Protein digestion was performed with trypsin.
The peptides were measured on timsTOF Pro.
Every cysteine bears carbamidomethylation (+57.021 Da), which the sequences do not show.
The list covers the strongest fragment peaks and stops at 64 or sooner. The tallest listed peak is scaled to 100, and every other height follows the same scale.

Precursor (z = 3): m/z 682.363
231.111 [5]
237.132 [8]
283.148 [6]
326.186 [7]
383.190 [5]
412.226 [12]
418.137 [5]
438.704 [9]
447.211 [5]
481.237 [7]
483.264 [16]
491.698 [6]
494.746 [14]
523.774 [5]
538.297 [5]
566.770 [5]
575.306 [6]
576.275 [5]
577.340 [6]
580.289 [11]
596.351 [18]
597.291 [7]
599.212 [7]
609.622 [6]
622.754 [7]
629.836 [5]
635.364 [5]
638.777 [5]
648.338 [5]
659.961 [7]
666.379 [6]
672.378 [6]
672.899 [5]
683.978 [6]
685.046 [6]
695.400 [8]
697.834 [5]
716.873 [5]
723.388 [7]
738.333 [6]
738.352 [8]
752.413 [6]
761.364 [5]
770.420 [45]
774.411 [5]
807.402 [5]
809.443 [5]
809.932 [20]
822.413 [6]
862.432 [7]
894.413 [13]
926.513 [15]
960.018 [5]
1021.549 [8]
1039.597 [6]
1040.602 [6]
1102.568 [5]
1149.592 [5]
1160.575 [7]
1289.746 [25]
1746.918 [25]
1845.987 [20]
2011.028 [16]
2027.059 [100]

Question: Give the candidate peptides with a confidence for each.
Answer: QAVENDVHILGVSSLAAGHK
Confidence: confident

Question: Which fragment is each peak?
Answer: 412.23: y4; 438.70: b8-NH3++; 447.21: b8++; 483.26: y5; 494.75: b9-H2O++; 580.29: b11-NH3++; 596.35: y6; 629.84: b12-NH3++; 738.33: b7-H2O; 752.41: y15++; 770.42: y8; 809.44: y16++; 926.51: y10; 1039.60: y11; 1040.60: y11 isotope; 1102.57: b10-NH3; 1289.75: y13; 1746.92: y17; 1845.99: y18

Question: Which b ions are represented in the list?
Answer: b8.

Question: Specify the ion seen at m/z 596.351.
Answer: The ion y6 gives the peak at m/z 596.351; it corresponds to the last 6 residues (LAAGHK), charge 1+.